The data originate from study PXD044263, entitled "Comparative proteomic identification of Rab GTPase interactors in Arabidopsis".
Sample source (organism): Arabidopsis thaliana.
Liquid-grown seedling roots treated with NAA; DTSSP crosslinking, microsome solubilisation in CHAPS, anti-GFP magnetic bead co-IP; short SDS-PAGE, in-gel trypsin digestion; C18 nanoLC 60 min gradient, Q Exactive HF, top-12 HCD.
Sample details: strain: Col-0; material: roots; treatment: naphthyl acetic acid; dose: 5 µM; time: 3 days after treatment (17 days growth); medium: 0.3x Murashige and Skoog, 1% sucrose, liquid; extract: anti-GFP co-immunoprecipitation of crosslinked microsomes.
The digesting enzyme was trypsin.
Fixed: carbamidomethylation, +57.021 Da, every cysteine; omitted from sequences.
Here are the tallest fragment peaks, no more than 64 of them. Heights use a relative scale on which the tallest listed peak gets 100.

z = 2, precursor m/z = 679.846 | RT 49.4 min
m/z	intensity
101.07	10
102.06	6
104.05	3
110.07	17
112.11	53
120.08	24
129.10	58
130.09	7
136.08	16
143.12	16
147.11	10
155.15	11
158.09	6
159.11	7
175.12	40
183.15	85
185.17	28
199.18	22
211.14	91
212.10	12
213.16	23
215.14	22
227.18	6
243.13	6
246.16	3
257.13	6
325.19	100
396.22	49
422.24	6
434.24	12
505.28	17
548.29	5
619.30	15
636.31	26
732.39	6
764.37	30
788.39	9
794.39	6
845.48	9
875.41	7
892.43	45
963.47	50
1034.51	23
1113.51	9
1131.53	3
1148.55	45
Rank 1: [+26.0157]-IANAAQQMASATR - strong
Modifications: an acetaldehyde adduct on the N-terminus; Calculated monoisotopic mass: 1357.6772 Da; Explained intensity: 66%; Observed mass: 1357.677 Da; Order taken from the database: I1-A2, S10-T12
Identified fragments: 101.07 (imm(Q)), 104.05 (imm(M)), 112.11 (a1), 158.09 (y1-NH3), 175.12 (y1), 183.15 (a2), 211.14 (b2), 257.13 (QQ internal), 325.19 (b3), 396.22 (b4), 434.24 (y4), 505.28 (y5), 636.31 (y6), 764.37 (y7), 875.41 (y8-NH3), 892.43 (y8), 963.47 (y9), 1034.51 (y10), 1131.53 (y11-NH3), 1148.55 (y11)